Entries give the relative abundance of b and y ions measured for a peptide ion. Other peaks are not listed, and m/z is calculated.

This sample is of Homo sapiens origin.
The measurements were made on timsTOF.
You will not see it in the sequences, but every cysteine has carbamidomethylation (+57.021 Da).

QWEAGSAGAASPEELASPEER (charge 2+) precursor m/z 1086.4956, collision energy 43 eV
515.225 (831) b4
530.257 (532) y4
572.246 (821) b5
617.289 (681) y5
659.278 (420) b6
730.315 (523) b7
801.410 (999) y7
858.374 (308) b9
929.411 (476) b10
930.453 (430) y8
1016.443 (271) b11
1156.548 (523) y10
1243.580 (868) y11
1314.617 (980) y12
1385.654 (476) y13
1442.676 (401) y14
1513.713 (504) y15

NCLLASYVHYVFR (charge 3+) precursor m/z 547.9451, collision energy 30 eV
361.193 (668) y5++
388.165 (586) b3
410.727 (695) y6++
421.256 (310) y3
492.259 (261) y7++
535.775 (624) y8++
571.293 (543) y9++
572.286 (168) b5
584.319 (228) y4
627.835 (727) y10++
684.377 (652) y11++
721.378 (999) y5
764.392 (331) y12++
820.446 (543) y6
983.510 (380) y7
1070.542 (391) y8
1141.579 (429) y9
1254.663 (337) y10

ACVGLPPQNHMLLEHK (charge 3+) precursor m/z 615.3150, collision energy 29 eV
331.143 (570) b3
501.249 (484) b5
623.822 (835) y10++
672.348 (999) y11++
716.365 (304) b13++
757.401 (788) y13++
806.935 (336) y14++
907.482 (718) y7